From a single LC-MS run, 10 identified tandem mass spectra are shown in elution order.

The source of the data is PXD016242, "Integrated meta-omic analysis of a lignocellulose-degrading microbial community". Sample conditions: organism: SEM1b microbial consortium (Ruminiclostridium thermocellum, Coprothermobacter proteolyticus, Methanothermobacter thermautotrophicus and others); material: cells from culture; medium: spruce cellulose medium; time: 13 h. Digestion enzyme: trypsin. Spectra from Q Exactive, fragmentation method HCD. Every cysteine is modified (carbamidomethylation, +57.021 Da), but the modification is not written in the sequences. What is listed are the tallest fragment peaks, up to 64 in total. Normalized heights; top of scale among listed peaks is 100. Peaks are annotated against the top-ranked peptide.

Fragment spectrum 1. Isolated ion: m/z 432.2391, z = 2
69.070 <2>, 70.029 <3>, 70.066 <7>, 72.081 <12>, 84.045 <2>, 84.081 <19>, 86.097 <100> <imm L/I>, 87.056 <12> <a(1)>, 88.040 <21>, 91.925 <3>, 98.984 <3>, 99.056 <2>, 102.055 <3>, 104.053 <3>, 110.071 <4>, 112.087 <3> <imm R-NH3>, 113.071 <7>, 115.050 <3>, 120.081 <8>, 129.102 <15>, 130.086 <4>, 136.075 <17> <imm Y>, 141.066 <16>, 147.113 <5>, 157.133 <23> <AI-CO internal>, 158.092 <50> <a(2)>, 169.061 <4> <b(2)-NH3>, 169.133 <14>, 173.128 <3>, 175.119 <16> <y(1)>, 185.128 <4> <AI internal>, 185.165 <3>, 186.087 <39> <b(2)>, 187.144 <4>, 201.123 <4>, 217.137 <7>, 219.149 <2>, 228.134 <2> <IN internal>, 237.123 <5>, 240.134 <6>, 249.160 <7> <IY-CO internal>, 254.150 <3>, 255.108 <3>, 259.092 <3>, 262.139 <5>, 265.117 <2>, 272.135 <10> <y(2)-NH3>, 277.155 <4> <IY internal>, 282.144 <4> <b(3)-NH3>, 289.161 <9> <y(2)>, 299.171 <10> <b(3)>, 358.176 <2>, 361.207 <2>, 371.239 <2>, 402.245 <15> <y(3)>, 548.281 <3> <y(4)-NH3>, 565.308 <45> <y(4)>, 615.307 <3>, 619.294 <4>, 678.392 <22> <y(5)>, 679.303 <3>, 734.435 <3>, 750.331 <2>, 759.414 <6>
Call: NAIYINR - 99%
Molecular formula: C38H62N12O11

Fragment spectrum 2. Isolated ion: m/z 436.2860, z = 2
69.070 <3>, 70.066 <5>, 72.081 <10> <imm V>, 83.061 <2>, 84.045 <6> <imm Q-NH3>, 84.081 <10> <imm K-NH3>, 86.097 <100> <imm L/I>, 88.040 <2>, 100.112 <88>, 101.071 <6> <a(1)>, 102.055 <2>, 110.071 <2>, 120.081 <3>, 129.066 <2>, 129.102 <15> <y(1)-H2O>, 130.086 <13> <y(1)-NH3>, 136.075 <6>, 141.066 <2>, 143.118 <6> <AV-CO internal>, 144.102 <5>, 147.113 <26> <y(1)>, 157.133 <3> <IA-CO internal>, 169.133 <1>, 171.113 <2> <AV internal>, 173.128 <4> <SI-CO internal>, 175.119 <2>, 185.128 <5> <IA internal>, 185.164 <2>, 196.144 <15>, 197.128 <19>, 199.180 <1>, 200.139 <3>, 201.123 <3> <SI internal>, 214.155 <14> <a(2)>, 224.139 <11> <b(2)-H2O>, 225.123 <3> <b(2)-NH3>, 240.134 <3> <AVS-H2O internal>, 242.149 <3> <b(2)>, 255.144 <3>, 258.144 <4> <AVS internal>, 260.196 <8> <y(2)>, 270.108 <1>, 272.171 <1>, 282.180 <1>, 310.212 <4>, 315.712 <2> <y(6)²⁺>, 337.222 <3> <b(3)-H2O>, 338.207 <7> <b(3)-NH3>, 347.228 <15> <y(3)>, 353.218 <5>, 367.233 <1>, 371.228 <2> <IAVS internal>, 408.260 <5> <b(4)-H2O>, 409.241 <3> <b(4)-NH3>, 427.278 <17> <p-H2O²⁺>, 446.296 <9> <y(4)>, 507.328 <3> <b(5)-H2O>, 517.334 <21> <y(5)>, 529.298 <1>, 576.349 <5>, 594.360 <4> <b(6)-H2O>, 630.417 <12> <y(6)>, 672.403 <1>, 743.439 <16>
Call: QLIAVSIK - 99%
Molecular formula: C40H74N10O11

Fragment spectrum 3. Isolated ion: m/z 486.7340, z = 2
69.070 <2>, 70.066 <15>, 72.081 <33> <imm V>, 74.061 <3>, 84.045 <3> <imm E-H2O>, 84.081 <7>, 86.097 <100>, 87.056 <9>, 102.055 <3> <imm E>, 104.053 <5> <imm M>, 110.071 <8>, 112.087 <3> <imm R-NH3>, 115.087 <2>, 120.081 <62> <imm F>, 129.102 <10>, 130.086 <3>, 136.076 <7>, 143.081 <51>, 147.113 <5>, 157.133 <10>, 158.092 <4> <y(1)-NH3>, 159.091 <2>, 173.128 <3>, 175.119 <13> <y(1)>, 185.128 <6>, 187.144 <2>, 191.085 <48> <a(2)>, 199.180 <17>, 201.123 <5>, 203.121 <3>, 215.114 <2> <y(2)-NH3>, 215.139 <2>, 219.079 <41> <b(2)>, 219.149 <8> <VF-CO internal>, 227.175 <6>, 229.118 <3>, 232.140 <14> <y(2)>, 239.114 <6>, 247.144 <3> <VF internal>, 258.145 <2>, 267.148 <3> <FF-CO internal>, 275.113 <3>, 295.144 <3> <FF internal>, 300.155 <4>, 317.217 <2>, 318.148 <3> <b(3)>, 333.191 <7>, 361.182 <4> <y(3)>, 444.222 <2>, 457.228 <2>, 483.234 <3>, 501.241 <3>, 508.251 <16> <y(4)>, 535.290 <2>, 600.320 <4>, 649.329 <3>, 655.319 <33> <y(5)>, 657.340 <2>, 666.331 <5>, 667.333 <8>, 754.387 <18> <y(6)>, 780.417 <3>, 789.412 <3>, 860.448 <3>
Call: SMVFFEGR - 99%
Molecular formula: C44H65N11O12S

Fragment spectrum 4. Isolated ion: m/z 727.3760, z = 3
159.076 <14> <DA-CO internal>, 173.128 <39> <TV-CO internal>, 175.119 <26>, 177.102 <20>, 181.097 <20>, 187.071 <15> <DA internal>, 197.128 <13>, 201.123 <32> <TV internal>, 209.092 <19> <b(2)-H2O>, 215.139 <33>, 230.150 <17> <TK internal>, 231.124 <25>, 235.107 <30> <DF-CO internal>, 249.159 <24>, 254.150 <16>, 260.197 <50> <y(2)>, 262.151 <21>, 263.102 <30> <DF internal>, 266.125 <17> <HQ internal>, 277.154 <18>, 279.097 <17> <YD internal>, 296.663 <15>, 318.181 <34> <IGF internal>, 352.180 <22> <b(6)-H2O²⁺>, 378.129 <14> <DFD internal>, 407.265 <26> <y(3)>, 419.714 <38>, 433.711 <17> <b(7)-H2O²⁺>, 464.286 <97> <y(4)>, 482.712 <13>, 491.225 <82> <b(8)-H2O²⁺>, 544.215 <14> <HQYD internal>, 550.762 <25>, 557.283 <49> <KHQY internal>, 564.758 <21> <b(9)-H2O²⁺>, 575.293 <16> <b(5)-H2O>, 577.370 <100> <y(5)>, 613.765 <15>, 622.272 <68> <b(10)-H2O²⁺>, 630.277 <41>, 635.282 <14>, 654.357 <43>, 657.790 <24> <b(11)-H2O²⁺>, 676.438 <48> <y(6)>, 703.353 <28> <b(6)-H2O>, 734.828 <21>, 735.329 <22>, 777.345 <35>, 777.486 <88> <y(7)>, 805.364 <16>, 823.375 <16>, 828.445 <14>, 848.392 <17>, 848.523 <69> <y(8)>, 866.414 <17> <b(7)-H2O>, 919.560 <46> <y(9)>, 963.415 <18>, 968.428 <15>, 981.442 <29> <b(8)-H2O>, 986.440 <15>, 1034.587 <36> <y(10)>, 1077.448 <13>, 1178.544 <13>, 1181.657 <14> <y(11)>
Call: EPTKHQYDFDAATVIGFLK - 99%
Molecular formula: C101H150N24O30

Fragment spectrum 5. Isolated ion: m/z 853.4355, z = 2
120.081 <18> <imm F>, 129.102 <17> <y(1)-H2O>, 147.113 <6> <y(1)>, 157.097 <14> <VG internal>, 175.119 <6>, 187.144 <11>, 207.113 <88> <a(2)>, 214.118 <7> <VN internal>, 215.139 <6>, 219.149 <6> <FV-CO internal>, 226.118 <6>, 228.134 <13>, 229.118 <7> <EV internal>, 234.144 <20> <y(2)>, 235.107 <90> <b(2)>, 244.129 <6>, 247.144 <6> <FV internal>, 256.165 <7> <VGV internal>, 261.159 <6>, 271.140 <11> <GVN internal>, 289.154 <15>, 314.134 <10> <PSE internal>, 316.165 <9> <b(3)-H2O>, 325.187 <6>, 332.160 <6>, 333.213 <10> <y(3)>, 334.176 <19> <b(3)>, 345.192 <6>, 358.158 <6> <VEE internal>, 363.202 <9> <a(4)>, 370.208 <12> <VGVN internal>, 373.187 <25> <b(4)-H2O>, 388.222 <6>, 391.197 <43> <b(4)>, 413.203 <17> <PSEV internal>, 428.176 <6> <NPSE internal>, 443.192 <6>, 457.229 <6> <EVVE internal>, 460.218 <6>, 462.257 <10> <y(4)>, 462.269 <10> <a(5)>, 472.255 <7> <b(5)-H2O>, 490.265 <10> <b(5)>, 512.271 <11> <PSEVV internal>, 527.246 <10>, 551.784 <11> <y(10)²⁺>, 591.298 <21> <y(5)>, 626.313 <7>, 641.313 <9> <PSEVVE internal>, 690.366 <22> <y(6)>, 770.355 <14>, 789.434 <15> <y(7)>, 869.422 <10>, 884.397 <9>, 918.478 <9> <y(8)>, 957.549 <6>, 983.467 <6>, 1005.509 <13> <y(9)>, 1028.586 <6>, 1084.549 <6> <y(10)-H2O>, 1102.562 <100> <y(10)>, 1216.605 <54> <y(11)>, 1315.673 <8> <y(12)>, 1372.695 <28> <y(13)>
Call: SFVGVNPSEVVEEVSK - 99%
Molecular formula: C75H120N18O27

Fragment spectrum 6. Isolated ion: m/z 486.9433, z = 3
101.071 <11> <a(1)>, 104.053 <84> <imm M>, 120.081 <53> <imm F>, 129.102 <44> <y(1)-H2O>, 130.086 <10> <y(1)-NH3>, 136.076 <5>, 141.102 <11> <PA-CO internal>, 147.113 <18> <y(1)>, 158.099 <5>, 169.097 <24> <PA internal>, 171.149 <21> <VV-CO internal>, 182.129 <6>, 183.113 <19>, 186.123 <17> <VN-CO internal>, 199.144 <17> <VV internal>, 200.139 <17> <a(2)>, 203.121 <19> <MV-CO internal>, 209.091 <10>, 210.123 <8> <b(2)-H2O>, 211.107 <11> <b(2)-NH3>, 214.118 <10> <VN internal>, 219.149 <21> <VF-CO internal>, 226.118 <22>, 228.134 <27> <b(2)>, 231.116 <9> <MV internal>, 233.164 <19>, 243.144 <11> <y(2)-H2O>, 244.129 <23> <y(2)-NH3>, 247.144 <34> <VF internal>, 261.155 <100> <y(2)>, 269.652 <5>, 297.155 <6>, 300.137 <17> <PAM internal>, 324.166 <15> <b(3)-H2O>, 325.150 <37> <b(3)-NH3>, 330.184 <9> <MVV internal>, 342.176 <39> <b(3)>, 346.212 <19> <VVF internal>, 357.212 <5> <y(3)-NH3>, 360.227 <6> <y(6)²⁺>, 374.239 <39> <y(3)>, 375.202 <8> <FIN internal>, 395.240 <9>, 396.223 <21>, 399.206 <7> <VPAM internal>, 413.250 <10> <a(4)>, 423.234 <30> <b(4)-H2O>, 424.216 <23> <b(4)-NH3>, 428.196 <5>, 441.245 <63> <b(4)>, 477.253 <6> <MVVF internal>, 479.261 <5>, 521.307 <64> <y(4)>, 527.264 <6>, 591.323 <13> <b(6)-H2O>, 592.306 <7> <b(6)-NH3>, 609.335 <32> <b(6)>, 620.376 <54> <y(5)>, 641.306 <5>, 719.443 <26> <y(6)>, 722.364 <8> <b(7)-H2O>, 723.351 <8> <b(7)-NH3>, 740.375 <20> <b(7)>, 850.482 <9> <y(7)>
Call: QVNVPAMVVFINK - 99%
Molecular formula: C67H111N17O17S

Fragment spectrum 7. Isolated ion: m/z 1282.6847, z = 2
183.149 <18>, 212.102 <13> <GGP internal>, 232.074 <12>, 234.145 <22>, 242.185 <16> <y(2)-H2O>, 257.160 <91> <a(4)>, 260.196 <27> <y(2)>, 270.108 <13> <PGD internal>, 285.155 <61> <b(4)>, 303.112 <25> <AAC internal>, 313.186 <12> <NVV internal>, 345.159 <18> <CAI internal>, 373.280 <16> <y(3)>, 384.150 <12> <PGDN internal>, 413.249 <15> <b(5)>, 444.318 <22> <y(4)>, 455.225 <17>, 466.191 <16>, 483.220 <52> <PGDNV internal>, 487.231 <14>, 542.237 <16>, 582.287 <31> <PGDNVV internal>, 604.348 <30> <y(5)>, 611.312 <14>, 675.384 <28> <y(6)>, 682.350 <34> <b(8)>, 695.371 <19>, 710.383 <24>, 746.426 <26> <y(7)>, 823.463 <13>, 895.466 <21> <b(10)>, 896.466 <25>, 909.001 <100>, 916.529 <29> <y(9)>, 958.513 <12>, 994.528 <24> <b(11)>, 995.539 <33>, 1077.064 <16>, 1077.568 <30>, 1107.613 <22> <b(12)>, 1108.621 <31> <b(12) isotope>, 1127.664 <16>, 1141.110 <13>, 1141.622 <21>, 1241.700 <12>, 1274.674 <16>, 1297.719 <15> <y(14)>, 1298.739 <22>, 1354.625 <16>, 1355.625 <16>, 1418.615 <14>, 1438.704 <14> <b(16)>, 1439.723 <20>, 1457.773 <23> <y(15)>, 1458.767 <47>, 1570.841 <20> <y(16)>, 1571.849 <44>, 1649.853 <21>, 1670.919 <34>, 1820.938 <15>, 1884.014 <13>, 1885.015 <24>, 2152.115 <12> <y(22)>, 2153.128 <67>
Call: GGGIKPGDNVVICGGGPIGIAACAILK - 99%
Molecular formula: C111H190N32O33S2

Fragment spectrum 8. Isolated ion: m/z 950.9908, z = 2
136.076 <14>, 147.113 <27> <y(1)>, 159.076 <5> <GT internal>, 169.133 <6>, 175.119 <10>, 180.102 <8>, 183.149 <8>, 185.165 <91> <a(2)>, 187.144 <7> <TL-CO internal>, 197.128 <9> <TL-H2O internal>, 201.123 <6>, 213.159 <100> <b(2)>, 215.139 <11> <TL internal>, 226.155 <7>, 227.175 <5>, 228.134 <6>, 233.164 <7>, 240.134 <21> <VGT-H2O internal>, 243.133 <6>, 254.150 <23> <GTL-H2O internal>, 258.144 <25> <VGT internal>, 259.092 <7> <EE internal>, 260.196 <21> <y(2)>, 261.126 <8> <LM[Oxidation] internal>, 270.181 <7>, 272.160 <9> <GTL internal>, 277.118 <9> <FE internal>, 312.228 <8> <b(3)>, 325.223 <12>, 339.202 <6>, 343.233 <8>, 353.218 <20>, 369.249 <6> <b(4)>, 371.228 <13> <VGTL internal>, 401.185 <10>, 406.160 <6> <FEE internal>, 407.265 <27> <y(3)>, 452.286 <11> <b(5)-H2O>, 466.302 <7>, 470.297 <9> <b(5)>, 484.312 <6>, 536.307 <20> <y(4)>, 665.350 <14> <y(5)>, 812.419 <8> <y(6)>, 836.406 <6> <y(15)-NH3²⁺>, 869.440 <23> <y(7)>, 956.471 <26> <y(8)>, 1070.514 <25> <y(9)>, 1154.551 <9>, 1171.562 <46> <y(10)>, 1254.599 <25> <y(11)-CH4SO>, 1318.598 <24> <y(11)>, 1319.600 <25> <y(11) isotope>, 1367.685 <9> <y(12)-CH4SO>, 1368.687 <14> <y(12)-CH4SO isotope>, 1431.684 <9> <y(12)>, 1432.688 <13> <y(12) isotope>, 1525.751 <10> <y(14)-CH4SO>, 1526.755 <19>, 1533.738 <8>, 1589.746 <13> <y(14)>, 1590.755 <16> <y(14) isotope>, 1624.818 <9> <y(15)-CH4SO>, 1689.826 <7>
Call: LVVGTLM[Oxidation]TNSGFEEFLK - 99%
Molecular formula: C86H137N19O27S

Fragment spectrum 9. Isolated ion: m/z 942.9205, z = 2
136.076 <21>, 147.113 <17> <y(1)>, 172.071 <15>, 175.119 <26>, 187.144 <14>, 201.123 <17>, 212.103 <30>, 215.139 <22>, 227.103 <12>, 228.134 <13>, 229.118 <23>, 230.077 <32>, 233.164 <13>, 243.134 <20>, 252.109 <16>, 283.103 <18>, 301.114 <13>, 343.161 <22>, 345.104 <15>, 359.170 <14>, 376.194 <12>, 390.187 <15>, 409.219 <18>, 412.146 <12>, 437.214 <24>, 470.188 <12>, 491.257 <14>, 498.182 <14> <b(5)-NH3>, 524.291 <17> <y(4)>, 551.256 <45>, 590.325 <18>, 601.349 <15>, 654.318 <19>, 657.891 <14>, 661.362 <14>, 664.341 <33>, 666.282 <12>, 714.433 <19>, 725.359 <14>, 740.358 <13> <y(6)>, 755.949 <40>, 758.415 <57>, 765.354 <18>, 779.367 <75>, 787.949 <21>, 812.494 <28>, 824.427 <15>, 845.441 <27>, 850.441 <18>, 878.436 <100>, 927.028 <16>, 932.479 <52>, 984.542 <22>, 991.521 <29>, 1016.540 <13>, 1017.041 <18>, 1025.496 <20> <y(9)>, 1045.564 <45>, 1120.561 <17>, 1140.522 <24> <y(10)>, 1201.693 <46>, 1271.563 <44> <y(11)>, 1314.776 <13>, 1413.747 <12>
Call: GDIDNVMDGDITDFMVK - 90%
Molecular formula: C79H125N19O30S2

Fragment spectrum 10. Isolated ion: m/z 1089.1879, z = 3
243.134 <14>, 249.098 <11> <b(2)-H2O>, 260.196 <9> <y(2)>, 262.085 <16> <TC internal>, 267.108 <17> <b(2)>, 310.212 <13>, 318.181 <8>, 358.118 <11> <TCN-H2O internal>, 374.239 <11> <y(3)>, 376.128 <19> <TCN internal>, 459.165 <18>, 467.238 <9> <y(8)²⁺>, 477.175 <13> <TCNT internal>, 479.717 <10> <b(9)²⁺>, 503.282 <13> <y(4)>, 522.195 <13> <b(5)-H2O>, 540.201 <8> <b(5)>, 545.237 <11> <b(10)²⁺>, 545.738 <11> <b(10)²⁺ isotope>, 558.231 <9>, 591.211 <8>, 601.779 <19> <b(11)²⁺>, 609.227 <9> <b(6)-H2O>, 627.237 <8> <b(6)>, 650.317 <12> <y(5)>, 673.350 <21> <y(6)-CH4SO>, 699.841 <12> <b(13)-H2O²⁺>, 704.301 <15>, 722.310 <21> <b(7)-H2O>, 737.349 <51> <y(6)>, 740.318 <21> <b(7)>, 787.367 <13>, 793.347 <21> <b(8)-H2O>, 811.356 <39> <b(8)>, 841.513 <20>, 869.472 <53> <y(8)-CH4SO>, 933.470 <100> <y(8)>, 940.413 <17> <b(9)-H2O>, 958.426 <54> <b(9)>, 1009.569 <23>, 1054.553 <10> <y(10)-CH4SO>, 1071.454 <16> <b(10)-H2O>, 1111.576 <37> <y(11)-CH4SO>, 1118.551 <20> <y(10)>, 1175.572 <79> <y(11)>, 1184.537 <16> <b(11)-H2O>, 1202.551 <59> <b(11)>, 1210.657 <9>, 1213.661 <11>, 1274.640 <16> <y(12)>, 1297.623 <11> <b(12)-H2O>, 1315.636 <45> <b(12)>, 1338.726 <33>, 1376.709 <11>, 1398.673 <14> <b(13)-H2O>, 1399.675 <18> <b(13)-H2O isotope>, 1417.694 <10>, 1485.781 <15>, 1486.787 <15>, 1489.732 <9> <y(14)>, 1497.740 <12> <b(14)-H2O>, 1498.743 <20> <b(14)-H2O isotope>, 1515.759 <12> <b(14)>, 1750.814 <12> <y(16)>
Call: EHGTDSIAFMLITVTCNTVGGQPVSM[Oxidation]ENIK - 99%
Molecular formula: C138H225N37O48S3